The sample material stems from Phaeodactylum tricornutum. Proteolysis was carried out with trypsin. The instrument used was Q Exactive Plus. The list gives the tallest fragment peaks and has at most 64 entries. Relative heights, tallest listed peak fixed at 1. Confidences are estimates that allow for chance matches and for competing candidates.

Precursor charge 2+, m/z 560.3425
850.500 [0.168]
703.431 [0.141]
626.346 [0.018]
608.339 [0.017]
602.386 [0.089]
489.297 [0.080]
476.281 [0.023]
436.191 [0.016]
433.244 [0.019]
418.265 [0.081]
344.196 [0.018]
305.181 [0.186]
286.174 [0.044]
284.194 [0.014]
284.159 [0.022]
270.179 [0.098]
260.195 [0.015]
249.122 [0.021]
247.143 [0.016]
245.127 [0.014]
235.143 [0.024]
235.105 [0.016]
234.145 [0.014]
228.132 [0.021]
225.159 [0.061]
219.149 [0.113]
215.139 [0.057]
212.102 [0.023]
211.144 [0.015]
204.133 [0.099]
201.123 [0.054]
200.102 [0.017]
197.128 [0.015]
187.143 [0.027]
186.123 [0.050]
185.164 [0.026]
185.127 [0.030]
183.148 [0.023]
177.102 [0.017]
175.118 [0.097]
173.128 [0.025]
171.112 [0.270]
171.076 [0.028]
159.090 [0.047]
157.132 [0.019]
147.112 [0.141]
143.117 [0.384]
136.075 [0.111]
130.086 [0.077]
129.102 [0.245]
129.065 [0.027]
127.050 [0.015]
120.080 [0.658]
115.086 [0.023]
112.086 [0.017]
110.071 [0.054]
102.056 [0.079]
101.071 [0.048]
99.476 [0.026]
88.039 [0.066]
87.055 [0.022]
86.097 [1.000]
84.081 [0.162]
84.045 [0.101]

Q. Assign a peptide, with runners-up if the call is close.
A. GLVFTLALTGK
ID confidence: firm

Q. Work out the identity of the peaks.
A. immonium K-NH3 84.081; immonium L/I 86.097; immonium F 120.080; y1-H2O 129.102; y1-NH3 130.086; a2 143.117; y1 147.112; int. LA-CO 157.132; b2 171.112; int. LA 185.127; y2-H2O 186.123; int. TL-CO 187.143; int. TL-H2O 197.128; y2 204.133; int. TL 215.139; int. VF-CO 219.149; int. VF 247.143; int. FT 249.122; b3 270.179; int. TLA 286.174; y3 305.181; y4 418.265; int. FTLA 433.244; y5 489.297; y6 602.386; y7 703.431; y8 850.500

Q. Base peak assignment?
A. The ion observed at m/z 86.097 is immonium L/I. It represents the immonium ion of leucine or isoleucine.

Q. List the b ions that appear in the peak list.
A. b2 and b3.